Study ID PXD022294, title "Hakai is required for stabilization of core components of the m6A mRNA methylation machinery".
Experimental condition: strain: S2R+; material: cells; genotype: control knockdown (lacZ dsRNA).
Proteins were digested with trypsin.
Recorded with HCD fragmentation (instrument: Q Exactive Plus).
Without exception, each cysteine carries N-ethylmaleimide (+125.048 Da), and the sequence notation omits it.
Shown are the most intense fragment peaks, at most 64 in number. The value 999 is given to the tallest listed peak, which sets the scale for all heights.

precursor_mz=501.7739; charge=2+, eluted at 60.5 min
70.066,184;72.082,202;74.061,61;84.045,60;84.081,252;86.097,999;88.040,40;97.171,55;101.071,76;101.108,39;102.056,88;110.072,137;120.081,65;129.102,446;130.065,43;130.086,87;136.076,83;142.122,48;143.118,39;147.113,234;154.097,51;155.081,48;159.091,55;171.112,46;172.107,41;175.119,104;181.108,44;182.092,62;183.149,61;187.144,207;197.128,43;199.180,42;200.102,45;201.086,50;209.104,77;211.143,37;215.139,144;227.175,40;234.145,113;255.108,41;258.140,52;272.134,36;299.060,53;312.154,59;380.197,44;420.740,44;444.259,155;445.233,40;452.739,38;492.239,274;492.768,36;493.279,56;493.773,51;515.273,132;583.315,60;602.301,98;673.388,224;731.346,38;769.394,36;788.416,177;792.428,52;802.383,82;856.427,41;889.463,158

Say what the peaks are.
147.113 is y1 | 234.145 is y2 | 673.388 is y6 | 788.416 is y7 | 889.463 is y8 | 445.233 is y8 2+ | 215.139 is b2 | 129.102 is y1-H2O | 130.086 is y1-NH3 | 197.128 is b2-H2O | 312.154 is b3-H2O | 187.144 is a2 | 492.768 is prec-H2O 2+ | 70.066 is immonium P | 74.061 is immonium T | 84.045 is immonium Q-NH3 | 84.081 is immonium K-NH3 | 86.097 is immonium L/I | 88.040 is immonium D | 101.071 is immonium Q | 101.108 is immonium K

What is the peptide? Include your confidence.
ITDPTQISK
ID confidence: 0.90
Competing matches: none close

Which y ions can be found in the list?
y1, y2, y6, y7 and y8.

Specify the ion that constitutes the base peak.
Ion immonium L/I is the peak at m/z 86.097: the immonium ion of leucine or isoleucine.

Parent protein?
ATP-binding cassette sub-family B member 6 (Hmt-1, Q9VF20), residues 54 to 62.

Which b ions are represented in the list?
b2.